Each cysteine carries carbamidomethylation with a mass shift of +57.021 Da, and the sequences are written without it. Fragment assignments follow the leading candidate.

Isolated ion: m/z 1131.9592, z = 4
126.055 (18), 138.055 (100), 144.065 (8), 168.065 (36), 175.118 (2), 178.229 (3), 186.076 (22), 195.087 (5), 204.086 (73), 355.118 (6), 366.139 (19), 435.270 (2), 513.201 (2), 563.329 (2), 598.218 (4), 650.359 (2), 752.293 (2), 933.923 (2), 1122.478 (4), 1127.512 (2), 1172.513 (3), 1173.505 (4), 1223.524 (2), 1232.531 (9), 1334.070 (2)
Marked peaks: 175.118 y1+, 435.270 y3+, 563.329 y4+, 650.359 y5+, 195.087 b2+, 355.118 b3+, 598.218 b5+, 752.293 b7+, 138.055 HexNAc fragment, 144.065 HexNAc fragment, 168.065 HexNAc-2H2O, 186.076 HexNAc-H2O, 204.086 HexNAc, 366.139 HexHexNAc, 1232.531 Y1++, 1334.070 Y2++
Ranking:
1) GHCWGPGPTQCVNCSQFLR plus an N-glycan near 2264 Da; its composition is open (probable)

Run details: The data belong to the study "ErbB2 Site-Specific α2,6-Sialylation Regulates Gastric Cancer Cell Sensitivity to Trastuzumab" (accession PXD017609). The biological source of the sample is Homo sapiens. The sample: material: ErbB2 immunoprecipitate, gel band. The enzyme used for digestion was trypsin. Instrument: Orbitrap Fusion, HCD.